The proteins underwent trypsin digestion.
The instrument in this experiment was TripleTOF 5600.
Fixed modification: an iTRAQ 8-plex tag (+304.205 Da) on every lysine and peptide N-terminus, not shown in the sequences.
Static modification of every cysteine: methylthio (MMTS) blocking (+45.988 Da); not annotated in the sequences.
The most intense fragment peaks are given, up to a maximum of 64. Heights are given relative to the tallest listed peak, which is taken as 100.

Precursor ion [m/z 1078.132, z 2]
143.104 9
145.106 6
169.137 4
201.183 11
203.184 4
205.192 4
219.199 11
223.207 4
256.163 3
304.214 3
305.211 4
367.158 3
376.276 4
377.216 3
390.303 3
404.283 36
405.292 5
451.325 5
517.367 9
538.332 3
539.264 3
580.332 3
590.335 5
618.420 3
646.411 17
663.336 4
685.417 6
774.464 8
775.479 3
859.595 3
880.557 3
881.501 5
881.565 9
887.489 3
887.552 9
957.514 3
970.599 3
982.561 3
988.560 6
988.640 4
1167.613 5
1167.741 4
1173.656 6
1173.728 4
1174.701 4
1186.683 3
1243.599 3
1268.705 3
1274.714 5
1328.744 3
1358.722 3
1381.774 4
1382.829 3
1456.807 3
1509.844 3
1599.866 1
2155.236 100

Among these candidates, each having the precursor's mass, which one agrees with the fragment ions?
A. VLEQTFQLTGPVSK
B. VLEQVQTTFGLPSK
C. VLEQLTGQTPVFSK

Best fit: C
For the b and y ions, the match counts are 7 for A, 7 for B and 12 for C.

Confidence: 99%
Assigned peaks:
whole tag 305.21
b(1) 404.28
y(1) 451.33
b(2) 517.37
a(3) 618.42
b(3) 646.41
y(3) 685.42
b(4) 774.46
b(5) 887.55
b(6)-18 970.60
b(8) 1173.66
y(9) 1268.71
b(9) 1274.71
y(10) 1381.77
y(11) 1509.84